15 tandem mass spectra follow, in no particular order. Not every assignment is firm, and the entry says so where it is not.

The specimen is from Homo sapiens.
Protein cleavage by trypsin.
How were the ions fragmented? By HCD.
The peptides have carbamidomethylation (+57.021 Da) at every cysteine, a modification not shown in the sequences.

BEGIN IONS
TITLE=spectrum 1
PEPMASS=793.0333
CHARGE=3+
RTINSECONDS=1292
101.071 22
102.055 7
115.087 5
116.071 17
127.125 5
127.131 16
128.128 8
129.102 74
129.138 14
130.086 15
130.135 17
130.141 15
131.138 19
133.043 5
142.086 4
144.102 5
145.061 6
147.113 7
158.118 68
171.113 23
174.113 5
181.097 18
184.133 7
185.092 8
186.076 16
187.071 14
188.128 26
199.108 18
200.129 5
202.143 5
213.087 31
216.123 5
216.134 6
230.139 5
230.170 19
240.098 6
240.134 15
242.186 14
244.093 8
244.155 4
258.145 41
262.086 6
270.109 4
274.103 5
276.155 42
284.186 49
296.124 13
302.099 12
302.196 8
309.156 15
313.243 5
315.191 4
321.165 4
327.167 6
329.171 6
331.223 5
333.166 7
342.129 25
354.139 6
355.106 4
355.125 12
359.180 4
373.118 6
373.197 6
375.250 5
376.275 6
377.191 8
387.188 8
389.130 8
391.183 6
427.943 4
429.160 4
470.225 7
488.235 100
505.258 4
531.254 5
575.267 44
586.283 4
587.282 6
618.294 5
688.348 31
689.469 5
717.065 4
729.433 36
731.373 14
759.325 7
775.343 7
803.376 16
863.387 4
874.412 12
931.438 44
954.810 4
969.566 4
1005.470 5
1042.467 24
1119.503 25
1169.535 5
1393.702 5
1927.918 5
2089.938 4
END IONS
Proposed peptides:
1. LKETCVSGEDPTQGADLSPDEK with an M+1 precursor - 0.90
Bonds covered: 12 of 21
Taxon: Homo sapiens
Observed mass: 2376.078 Da (M+1 peak)
Order taken from the database: L1-K2, E3-V6, S7-D10, P11-Q13
Annotated peaks: imm Q (101.07) | imm E (102.06) | y1-H2O (129.10) | y1-NH3 (130.09) | imm C(cam) (133.04) | y1 (147.11) | b2 (242.19) | internal-GAD (244.09) | y2-H2O (258.15) | internal-SGE (274.10) | y2 (276.16) | internal-GED (302.10) | internal-PTQ-H2O (309.16) | internal-PTQ (327.17) | internal-EDP (342.13) | internal-ADLS (387.19) | internal-SGED (389.13) | y3 (391.18) | internal-SPDE (429.16) | y4-H2O (470.23) | y4 (488.24) | y5 (575.27) | y6 (688.35) | b6 (731.37) | y7 (803.38) | y8 (874.41) | y9 (931.44) | y10-NH3 (1042.47) | b10 (1119.50)

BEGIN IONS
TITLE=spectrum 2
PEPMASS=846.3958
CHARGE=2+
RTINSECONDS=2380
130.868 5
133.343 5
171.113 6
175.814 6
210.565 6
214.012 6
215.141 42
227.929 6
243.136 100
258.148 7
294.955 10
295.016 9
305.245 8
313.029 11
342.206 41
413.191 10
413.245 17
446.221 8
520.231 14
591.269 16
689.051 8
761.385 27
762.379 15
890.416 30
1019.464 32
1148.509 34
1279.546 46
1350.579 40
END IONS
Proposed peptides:
1. LEVAMEEEGLADEEK - 0.99
Bonds covered: 8 of 14
Taxon: Homo sapiens
Observed mass: 1690.777 Da
Order taken from the database: L1-E2, E8-L10, D12-K15
Annotated peaks: internal-VA (171.11) | a2 (215.14) | b2 (243.14) | y2-H2O (258.15) | b3 (342.21) | b4 (413.25) | y4 (520.23) | y5 (591.27) | y8 (890.42) | y9 (1019.46) | y10 (1148.51) | y11 (1279.55) | y12 (1350.58)

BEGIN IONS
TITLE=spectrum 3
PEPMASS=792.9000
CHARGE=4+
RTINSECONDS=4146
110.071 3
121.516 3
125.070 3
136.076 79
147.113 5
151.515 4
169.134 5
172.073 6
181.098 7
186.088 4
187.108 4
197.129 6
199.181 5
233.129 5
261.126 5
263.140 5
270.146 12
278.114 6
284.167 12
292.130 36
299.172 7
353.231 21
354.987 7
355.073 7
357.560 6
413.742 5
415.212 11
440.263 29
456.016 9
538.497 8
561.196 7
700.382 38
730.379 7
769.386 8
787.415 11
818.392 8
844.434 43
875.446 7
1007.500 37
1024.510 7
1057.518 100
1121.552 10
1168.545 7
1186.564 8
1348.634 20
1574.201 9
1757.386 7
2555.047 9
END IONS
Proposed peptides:
1. RPVSPYSGYNGQLLTSVYQPTEMALMHK with an M+1 precursor - 0.90
Bonds covered: 14 of 27
Taxon: Homo sapiens
Observed mass: 3167.571 Da (M+1 peak)
Order taken from the database: R1-V3, P5-Y6, G11-L14, T15-V17, Y18-Q19, P20-E22, M23-L25
Annotated peaks: imm H (110.07) | imm Y (136.08) | y1 (147.11) | internal-PV-CO (169.13) | internal-NG (172.07) | internal-GQ (186.09) | internal-VS (187.11) | internal-PV (197.13) | internal-PY-CO (233.13) | internal-PY (261.13) | internal-VY (263.14) | internal-YN (278.11) | y2 (284.17) | internal-YQ (292.13) | internal-GQL (299.17) | b3 (353.23) | y3 (415.21) | b4 (440.26) | b6 (700.38) | y6 (730.38) | b7 (787.42) | y14++ (818.39) | b8 (844.43) | b9 (1007.50) | y9 (1057.52) | b10 (1121.55) | y10-NH3 (1168.55) | y11 (1348.63)

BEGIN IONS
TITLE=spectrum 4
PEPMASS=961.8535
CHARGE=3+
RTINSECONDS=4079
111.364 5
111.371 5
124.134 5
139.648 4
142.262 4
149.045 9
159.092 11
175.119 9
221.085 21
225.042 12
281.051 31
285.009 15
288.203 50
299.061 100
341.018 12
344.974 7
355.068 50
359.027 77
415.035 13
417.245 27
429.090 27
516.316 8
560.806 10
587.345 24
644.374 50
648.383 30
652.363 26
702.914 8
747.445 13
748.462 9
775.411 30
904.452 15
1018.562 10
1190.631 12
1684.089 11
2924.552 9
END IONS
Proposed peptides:
1. HLGVAAVVWDAAIVLSTYLEMGAVELR - 0.90
Bonds covered: 12 of 26
Taxon: Homo sapiens
Observed mass: 2882.539 Da
Order taken from the database: H1-V7, W9-A12, V14-L19
Annotated peaks: imm W (159.09) | y1 (175.12) | y2 (288.20) | y3 (417.25) | y4 (516.32) | y5 (587.35) | y6 (644.37) | b7 (648.38) | b13++ (652.36) | b8 (747.45) | y7 (775.41) | y8 (904.45) | b12 (1190.63)

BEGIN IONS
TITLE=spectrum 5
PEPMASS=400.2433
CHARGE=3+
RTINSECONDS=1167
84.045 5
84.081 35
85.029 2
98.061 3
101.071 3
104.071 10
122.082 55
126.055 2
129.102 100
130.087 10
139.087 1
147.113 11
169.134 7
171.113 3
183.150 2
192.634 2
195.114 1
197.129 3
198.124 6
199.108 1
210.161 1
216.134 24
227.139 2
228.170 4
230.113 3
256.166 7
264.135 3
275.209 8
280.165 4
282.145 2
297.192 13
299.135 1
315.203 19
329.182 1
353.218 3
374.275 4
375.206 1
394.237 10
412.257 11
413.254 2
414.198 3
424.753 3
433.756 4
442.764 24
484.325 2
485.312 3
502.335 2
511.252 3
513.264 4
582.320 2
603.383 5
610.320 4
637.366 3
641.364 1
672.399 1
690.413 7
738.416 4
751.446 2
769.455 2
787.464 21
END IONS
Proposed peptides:
1. SKVPPSTQVKK - 0.99
Bonds covered: 9 of 10
Taxon: Homo sapiens
Observed mass: 1197.708 Da
Order taken from the database: S1-K2
Annotated peaks: imm Q-NH3 (84.05) | imm K-NH3 (84.08) | imm Q (101.07) | y1-H2O (129.10) | y1-NH3 (130.09) | y1 (147.11) | b2-H2O (198.12) | b2-NH3 (199.11) | b2 (216.13) | internal-PPS-H2O (264.14) | y2 (275.21) | internal-PPS (282.15) | b3-H2O (297.19) | b3 (315.20) | internal-TQV (329.18) | y3 (374.28) | y7++ (394.24) | b4 (412.26) | internal-PSTQ (414.20) | y8-H2O++ (433.76) | y8++ (442.76) | y4-H2O (484.33) | y4-NH3 (485.31) | y4 (502.34) | internal-PPSTQ (511.25) | internal-PSTQV (513.26) | y5 (603.38) | internal-PPSTQV (610.32) | internal-PSTQVK (641.36) | y6-H2O (672.40) | y6 (690.41) | y7-H2O (769.46) | y7 (787.46)

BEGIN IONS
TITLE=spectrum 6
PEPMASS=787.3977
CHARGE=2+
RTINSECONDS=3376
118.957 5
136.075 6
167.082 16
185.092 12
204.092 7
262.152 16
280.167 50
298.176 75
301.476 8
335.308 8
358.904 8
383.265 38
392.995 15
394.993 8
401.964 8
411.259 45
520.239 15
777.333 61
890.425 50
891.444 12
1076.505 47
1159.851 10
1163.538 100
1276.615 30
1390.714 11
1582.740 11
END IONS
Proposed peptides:
1. PSLISWLEQEESR - 0.99
Bonds covered: 8 of 12
Observed mass: 1572.781 Da
Order taken from the database: P1-S2, E8-Q9, S12-R13
Annotated peaks: b2-H2O (167.08) | b2 (185.09) | y2 (262.15) | b3-H2O (280.17) | b3 (298.18) | a4 (383.27) | b4 (411.26) | y4 (520.24) | y6 (777.33) | y7 (890.43) | y8 (1076.51) | y9 (1163.54) | y10 (1276.62)

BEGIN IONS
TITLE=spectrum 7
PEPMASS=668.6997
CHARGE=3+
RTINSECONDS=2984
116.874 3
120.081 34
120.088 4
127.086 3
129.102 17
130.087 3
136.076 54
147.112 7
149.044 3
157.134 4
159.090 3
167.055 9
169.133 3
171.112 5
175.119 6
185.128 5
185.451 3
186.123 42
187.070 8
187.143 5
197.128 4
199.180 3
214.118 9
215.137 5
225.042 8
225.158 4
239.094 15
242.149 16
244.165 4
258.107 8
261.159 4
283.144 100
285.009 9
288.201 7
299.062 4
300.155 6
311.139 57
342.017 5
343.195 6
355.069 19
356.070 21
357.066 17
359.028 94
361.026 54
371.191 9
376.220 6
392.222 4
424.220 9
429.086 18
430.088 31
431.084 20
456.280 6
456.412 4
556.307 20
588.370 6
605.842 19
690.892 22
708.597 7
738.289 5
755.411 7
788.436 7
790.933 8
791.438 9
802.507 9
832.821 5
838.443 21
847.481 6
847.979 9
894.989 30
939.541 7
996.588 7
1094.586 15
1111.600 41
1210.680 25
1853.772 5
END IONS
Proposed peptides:
1. YFLAEGIVN[Deamidated]GHTLLVASAK - 0.99
Bonds covered: 11 of 18
Taxon: Homo sapiens
Observed mass: 2003.077 Da
Order taken from the database: Y1-F2, G6-I7, G10-H11, T12-L13, L14-V15, A16-A18
Annotated peaks: imm F (120.08) | y1-H2O (129.10) | y1-NH3 (130.09) | imm Y (136.08) | y1 (147.11) | internal-LA-CO (157.13) | internal-GI (171.11) | internal-LA (185.13) | internal-EG (187.07) | internal-TL-CO (187.14) | internal-TL-H2O (197.13) | internal-TL (215.14) | internal-AEG (258.11) | internal-FL (261.16) | a2 (283.14) | internal-EGI (300.16) | b2 (311.14) | internal-LAEG (371.19) | y4 (376.22) | b3 (424.22) | y11++ (556.31) | y6 (588.37) | y12++ (605.84) | y14++ (690.89) | y15++ (755.41) | y16++ (790.93) | y16++ isotope (791.44) | y8 (802.51) | y17++ (847.48) | y17++ isotope (847.98) | y10 (996.59) | y11-NH3 (1094.59) | y11 (1111.60) | y12 (1210.68)

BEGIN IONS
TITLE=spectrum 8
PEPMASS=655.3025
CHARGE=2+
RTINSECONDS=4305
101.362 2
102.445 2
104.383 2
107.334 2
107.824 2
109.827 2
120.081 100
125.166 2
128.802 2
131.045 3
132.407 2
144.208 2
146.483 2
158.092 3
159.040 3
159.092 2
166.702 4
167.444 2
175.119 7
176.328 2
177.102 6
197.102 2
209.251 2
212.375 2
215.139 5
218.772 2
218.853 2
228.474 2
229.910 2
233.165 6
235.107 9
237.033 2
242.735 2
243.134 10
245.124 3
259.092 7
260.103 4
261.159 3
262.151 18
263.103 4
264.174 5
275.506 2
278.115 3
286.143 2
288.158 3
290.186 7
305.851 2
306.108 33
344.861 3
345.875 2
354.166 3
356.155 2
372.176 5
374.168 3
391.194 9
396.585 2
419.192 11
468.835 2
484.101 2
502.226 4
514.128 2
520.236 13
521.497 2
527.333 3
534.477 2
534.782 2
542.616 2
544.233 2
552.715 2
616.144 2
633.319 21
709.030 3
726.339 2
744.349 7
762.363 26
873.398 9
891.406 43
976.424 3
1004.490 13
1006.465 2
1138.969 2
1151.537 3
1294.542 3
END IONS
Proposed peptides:
1. [Carbamyl]-DFLEELEESR - 0.99
Bonds covered: 9 of 9
Taxon: Homo sapiens
Observed mass: 1308.590 Da
Order taken from the database: none
Annotated peaks: imm F (120.08) | a1 (131.05) | y1-NH3 (158.09) | b1 (159.04) | y1 (175.12) | internal-LE-CO (215.14) | internal-FL-CO (233.17) | internal-LE (243.13) | y2-NH3 (245.12) | internal-EE (259.09) | internal-FL (261.16) | y2 (262.15) | a2 (278.12) | b2 (306.11) | internal-LEE-H2O (354.17) | internal-LEE (372.18) | y3-NH3 (374.17) | y3 (391.19) | b3 (419.19) | y4-H2O (502.23) | y4 (520.24) | y5 (633.32) | y6-H2O (744.35) | y6 (762.36) | y7-H2O (873.40) | y7 (891.41) | y8 (1004.49)

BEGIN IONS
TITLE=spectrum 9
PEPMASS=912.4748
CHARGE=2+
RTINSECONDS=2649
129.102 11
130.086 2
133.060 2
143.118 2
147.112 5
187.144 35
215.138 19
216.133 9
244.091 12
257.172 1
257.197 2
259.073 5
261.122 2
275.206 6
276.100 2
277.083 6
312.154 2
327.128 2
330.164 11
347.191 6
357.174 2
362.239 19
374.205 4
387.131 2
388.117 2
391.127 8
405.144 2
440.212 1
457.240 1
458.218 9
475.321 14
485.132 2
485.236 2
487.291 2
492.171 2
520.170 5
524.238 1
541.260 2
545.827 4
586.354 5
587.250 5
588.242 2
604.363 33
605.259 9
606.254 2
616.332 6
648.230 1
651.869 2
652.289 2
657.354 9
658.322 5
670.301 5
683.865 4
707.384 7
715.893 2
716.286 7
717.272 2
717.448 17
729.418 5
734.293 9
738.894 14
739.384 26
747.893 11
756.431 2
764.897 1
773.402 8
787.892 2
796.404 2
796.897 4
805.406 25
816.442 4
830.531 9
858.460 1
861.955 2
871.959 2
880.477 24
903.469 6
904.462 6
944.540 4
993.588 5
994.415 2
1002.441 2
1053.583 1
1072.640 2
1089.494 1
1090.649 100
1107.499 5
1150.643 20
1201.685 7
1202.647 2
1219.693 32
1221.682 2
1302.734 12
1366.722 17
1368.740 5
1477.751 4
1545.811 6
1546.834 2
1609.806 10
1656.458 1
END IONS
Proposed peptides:
1. TLDQM[Oxidation]EPYLIELSKK - 0.99
Bonds covered: 14 of 14
Taxon: Homo sapiens
Observed mass: 1822.935 Da
Order taken from the database: none
Annotated peaks: y1-H2O (129.10) | y1-NH3 (130.09) | y1 (147.11) | a2 (187.14) | b2 (215.14) | internal-SK (216.13) | internal-DQ (244.09) | y2-H2O (257.20) | internal-M[Oxidation]E-H2O (259.07) | internal-PY (261.12) | y2 (275.21) | internal-QM[Oxidation] (276.10) | internal-M[Oxidation]E (277.08) | b3-H2O (312.15) | b3 (330.16) | internal-LDQ (357.17) | y3 (362.24) | internal-PYL (374.21) | internal-QM[Oxidation]E-H2O (387.13) | internal-DQM[Oxidation] (391.13) | internal-QM[Oxidation]E (405.14) | b4-H2O (440.21) | b4 (458.22) | y4 (475.32) | internal-PYLI (487.29) | internal-DQM[Oxidation]E (520.17) | b5-CH4SO (541.26) | y9++ (545.83) | y5-H2O (586.35) | b5-H2O (587.25) | y5 (604.36) | b5 (605.26) | internal-PYLIE (616.33) | y11-CH4SO++ (651.87) | b6-CH4SO (670.30) | y11++ (683.87) | y12-CH4SO++ (715.89) | b6-H2O (716.29) | b6-NH3 (717.27) | y6 (717.45) | internal-PYLIEL (729.42) | b6 (734.29) | y12-H2O++ (738.89) | y12-NH3++ (739.38) | y12++ (747.89) | y13-H2O++ (796.40) | y13-NH3++ (796.90) | y13++ (805.41) | y7 (830.53) | y14++ (861.96) | precursor-CH4SO++ (880.48) | precursor-H2O++ (903.47) | y8 (993.59) | b8 (994.42) | y9-H2O (1072.64) | b9-H2O (1089.49) | y9 (1090.65) | b9 (1107.50) | y10-H2O (1201.69) | y10 (1219.69) | y11 (1366.72) | y12-NH3 (1477.75) | y13-CH4SO (1545.81) | y13 (1609.81)

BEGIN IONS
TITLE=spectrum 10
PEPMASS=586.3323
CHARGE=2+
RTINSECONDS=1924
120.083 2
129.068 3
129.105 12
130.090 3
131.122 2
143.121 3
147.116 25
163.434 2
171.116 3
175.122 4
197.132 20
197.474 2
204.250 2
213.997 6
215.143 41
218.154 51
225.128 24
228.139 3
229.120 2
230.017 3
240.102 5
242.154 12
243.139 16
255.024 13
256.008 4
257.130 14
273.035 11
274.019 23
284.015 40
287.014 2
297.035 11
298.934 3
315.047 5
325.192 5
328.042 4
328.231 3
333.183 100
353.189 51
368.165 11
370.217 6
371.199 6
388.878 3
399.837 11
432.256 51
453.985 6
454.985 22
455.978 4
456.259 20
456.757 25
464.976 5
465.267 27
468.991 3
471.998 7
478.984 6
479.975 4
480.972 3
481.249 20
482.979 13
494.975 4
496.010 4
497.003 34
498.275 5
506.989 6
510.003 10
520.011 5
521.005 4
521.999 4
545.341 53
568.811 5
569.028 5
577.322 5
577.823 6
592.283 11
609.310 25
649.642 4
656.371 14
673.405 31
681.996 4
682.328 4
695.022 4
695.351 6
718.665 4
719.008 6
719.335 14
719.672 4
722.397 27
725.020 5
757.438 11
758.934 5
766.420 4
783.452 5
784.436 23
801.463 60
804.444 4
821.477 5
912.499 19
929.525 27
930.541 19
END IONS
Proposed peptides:
1. ELQQKLVDAK - 0.75
2. LQQQQRELK with an M+1 precursor - 0.10
Different peptides fit this precursor.
Observed mass: 1170.650 Da
Annotated peaks for the leading candidate: y1-H2O (129.11) | y1-NH3 (130.09) | y1 (147.12) | a2 (215.14) | y2 (218.15) | b2-H2O (225.13) | b2 (243.14) | y3 (333.18) | b3-H2O (353.19) | internal-LQQ (370.22) | b3 (371.20) | y4 (432.26) | b4-H2O (481.25) | y5 (545.34)

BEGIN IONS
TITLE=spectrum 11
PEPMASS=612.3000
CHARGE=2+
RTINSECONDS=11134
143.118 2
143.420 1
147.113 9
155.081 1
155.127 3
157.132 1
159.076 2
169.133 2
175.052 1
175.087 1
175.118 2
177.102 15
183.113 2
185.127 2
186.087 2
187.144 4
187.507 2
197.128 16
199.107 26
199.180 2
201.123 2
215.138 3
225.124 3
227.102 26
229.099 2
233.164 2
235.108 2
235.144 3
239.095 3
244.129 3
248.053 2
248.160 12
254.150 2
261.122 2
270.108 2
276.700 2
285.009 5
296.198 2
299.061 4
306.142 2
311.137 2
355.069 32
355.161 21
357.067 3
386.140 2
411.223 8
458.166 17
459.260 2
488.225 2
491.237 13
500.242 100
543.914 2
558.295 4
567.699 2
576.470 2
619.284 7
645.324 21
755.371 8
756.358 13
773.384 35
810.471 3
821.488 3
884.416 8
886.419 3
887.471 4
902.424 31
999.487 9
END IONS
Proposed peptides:
1. [Gln->pyro-Glu]-QIPEQSFYTK - 0.99
Bonds covered: 8 of 9
Taxon: Homo sapiens
Observed mass: 1222.585 Da
Order taken from the database: Q1-I2
Annotated peaks: y1 (147.11) | a2 (197.13) | internal-PE-CO (199.11) | b2 (225.12) | internal-PE (227.10) | internal-SF (235.11) | y2 (248.16) | internal-FY (311.14) | internal-PEQ (355.16) | y3 (411.22) | y8-H2O++ (491.24) | y8++ (500.24) | y4 (558.30) | y5 (645.32) | y6-H2O (755.37) | y6-NH3 (756.36) | y6 (773.38) | y7-H2O (884.42) | y7 (902.42) | y8 (999.49)

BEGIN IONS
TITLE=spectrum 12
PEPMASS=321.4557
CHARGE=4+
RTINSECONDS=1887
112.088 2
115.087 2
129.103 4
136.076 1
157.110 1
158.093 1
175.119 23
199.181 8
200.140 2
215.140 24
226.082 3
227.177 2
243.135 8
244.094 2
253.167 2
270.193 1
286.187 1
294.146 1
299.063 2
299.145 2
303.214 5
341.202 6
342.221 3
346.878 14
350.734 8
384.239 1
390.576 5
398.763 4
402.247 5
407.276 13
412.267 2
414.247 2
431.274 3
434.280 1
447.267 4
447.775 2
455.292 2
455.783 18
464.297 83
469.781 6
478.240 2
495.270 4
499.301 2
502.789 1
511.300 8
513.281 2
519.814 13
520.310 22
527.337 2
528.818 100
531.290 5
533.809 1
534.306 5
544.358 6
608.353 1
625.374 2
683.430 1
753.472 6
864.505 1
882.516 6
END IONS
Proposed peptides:
1. ILENLRLQKR - 0.99
Bonds covered: 9 of 9
Observed mass: 1281.794 Da
Order taken from the database: none
Annotated peaks: imm R-NH3 (112.09) | y1-H2O (157.11) | y1-NH3 (158.09) | y1 (175.12) | a2 (199.18) | internal-LE-CO (215.14) | internal-EN-H2O (226.08) | b2 (227.18) | internal-LE (243.14) | internal-EN (244.09) | internal-LR (270.19) | y2-NH3 (286.19) | y2 (303.21) | y5-NH3++ (342.22) | y5++ (350.73) | internal-NLR (384.24) | y9+++ (390.58) | y6-NH3++ (398.76) | y6++ (407.28) | y3-NH3 (414.25) | y3 (431.27) | y7-NH3++ (455.78) | y7++ (464.30) | internal-ENLR (513.28) | y8-H2O++ (519.81) | y8-NH3++ (520.31) | y8++ (528.82) | y4 (544.36) | y5-NH3 (683.43)

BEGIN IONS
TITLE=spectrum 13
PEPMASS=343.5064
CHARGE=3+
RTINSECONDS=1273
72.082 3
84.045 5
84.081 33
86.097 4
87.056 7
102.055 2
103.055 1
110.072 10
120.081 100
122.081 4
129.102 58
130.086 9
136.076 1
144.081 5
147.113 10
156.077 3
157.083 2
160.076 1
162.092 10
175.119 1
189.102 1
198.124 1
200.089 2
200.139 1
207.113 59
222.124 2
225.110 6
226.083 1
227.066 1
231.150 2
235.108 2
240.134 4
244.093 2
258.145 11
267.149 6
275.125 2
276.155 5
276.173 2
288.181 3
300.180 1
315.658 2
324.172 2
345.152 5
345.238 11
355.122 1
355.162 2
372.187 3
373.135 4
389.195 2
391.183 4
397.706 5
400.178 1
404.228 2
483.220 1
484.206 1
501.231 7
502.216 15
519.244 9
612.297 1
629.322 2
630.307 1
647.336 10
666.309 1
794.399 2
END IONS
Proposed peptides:
1. SFFKQN[Deamidated]EK - 0.95
Bonds covered: 6 of 7
Taxon: Homo sapiens
Observed mass: 1027.497 Da
Order taken from the database: S1-F2
Annotated peaks: imm E-H2O (84.05) | imm K-NH3 (84.08) | imm E (102.06) | imm F (120.08) | y1-H2O (129.10) | y1-NH3 (130.09) | y1 (147.11) | a2 (207.11) | b2 (235.11) | internal-QN[Deamidated] (244.09) | y2-H2O (258.15) | y2 (276.16) | internal-FK (276.17) | y5-NH3++ (315.66) | y5++ (324.17) | internal-QN[Deamidated]E-H2O (355.12) | internal-KQN[Deamidated] (372.19) | internal-QN[Deamidated]E (373.14) | y6-NH3++ (389.20) | y3 (391.18) | y6++ (397.71) | internal-FKQ (404.23) | y4-H2O (501.23) | y4-NH3 (502.22) | y4 (519.24) | y5-H2O (629.32) | y5-NH3 (630.31) | y5 (647.34) | y6 (794.40)

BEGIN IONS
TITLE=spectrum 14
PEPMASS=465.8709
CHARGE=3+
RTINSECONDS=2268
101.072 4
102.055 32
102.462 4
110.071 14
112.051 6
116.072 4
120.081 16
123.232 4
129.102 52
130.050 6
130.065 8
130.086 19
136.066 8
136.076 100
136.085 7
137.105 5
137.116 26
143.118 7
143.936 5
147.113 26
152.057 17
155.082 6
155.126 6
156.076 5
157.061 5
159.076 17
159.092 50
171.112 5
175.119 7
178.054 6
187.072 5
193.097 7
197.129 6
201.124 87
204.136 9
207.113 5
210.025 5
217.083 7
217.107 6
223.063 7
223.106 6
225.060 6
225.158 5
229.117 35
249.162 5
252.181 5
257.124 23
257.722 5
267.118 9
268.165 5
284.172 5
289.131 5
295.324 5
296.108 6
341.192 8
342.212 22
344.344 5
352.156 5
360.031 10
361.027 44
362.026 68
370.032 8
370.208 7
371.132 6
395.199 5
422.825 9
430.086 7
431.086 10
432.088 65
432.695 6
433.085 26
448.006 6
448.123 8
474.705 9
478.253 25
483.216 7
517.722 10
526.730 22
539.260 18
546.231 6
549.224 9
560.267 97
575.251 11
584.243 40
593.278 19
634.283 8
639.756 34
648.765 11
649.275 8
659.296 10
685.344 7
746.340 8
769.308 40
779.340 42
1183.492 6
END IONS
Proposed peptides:
1. VEN[Deamidated]SWGEDHGHK - 0.99
Bonds covered: 10 of 11
Taxon: Homo sapiens
Observed mass: 1394.591 Da
Order taken from the database: G6-E7
Annotated peaks: imm E (102.06) | imm H (110.07) | y1-H2O (129.10) | y1-NH3 (130.09) | y1 (147.11) | imm W (159.09) | a2 (201.12) | b2 (229.12) | y2 (284.17) | y3 (341.19) | y8-NH3++ (474.71) | y4 (478.25) | y8++ (483.22) | y9-H2O++ (517.72) | y9++ (526.73) | y10++ (584.24) | y5 (593.28) | y11-H2O++ (639.76) | y11++ (648.77) | y7 (779.34)

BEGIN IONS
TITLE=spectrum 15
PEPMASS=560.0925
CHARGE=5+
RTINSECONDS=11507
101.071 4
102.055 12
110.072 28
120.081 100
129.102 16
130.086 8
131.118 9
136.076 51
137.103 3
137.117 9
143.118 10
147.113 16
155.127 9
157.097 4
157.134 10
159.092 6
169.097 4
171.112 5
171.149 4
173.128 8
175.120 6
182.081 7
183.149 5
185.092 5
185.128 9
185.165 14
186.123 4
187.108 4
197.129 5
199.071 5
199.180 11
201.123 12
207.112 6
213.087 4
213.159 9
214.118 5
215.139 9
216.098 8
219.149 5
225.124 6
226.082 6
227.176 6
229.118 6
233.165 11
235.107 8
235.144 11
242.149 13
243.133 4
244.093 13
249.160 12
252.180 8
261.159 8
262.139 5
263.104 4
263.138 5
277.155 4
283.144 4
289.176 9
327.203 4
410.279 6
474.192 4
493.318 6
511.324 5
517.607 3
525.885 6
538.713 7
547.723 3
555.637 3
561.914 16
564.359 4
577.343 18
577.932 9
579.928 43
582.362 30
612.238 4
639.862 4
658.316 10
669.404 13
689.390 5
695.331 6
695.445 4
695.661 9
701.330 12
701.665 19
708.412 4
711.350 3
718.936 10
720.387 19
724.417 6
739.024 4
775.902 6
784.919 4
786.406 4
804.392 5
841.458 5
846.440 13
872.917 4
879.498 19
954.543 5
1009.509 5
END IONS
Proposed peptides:
1. KPALTAIEGTAHGEPCHFPFLFLDK - 0.90
Bonds covered: 8 of 24
Taxon: Homo sapiens
Observed mass: 2795.426 Da
Order taken from the database: K1-L4, G9-F18, P19-L23
Annotated peaks: imm E (102.06) | imm H (110.07) | imm F (120.08) | y1-H2O (129.10) | y1-NH3 (130.09) | y1 (147.11) | b4-NH3++ (197.13) | y2 (262.14) | b4 (410.28) | b5-H2O (493.32) | b5 (511.32) | b6 (582.36) | y17+++ (658.32) | b7 (695.45) | y18+++ (701.33) | y18+++ isotope (701.67) | y19+++ (739.02) | y7 (879.50)